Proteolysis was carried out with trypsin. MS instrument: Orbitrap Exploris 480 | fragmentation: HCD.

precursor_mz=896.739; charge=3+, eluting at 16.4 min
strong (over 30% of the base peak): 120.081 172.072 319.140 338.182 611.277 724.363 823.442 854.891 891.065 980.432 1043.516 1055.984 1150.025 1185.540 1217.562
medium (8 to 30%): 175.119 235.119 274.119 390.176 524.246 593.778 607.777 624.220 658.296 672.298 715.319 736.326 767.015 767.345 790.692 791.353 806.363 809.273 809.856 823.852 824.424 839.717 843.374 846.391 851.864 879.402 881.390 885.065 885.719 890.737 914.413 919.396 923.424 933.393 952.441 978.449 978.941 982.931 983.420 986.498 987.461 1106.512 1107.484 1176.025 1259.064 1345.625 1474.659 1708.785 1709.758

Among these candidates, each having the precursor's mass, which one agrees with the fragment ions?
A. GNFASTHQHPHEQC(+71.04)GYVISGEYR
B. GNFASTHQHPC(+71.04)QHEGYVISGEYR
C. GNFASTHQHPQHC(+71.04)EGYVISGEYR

Result: A, GNFASTHQHPHEQC(+71.04)GYVISGEYR. How many b and y ions does each candidate match? 34 for A, 28 for B and 28 for C.

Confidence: 90%
Interpreted peaks: 120.081 (Imm-F), 172.072 (b2), 175.119 (y1), 235.119 (int HP), 319.140 (b3), 338.182 (y2), 390.176 (b4), 524.246 (y4), 607.777 (b11 2+), 611.277 (y5), 672.298 (b12 2+), 715.319 (b7), 724.363 (y6), 736.326 (b13 2+), 790.692 (y20 3+), 806.363 (y13 2+), 823.442 (y7), 839.717 (y21 3+), 843.374 (b8), 846.391 (y14-NH3 2+), 851.864 (b15 2+), 854.891 (y14 2+), 890.737 (prec-H2O 3+), 891.065 (prec-NH3 3+), 914.413 (y15-H2O 2+), 923.424 (y15 2+), 933.393 (b16 2+), 952.441 (a9), 978.449 (y16-H2O 2+), 978.941 (y16-NH3 2+), 980.432 (b9), 982.931 (b17 2+), 986.498 (y8), 987.461 (y16 2+), 1043.516 (y9), 1055.984 (y17 2+), 1106.512 (y18 2+), 1150.025 (y19 2+), 1176.025 (b21 2+), 1185.540 (y20 2+), 1217.562 (y10), 1259.064 (y21 2+), 1345.625 (y11), 1474.659 (y12), 1708.785 (y14)